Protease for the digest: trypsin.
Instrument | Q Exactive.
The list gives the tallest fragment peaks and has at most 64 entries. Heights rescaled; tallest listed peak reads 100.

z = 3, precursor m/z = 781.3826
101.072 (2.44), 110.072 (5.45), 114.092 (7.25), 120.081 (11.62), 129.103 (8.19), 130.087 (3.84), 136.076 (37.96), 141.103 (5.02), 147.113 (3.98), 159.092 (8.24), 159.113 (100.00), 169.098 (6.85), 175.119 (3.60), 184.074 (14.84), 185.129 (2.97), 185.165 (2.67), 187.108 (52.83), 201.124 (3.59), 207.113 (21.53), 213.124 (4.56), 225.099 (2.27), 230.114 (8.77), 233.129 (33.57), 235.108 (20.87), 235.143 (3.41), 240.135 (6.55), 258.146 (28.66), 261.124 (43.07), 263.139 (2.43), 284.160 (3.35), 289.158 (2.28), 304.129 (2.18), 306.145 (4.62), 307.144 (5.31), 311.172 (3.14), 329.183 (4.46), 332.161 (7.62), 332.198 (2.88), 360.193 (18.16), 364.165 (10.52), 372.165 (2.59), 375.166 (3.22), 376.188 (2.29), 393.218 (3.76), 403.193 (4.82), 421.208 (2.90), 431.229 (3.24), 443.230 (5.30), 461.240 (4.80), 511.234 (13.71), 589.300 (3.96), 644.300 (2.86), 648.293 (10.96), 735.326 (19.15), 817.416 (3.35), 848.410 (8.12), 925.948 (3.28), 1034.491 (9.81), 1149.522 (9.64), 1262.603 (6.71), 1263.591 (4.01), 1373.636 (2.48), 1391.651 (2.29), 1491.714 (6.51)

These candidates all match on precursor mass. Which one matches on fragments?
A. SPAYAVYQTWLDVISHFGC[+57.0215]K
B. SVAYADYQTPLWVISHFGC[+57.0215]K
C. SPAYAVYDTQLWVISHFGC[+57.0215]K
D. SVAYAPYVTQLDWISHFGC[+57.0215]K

Answer: D (SVAYAPYVTQLDWISHFGC[+57.0215]K).

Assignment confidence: 99%
Explained peaks:
ion	m/z
y1	147.113
y2	307.144
y3	364.165
y4	511.234
y5	648.293
y6	735.326
y7	848.410
y8	1034.491
y9	1149.522
y10	1262.603
y12	1491.714
y15²⁺	925.948
b2	187.108
b3	258.146
b4	421.208
b6	589.300
y1-H2O	129.103
y1-NH3	130.087
y11-NH3	1373.636
b2-H2O	169.098
b3-H2O	240.135
a2	159.113
int(VT)	201.124
int(AY-CO)	207.113
int(SH)	225.099
int(TQ)	230.114
int(PY-CO)	233.129
int(AY)	235.108
int(YV-CO)	235.143
int(PY)	261.124
int(YV)	263.139
int(AYA)	306.145
int(VTQ-H2O)	311.172
int(VTQ)	329.183
int(YAP)	332.161
int(PYV)	360.193
int(SHF)	372.165
int(APYV)	431.229
int(PYVT)	461.240
imm(Q)	101.072
imm(H)	110.072
imm(F)	120.081
imm(Y)	136.076
imm(W)	159.092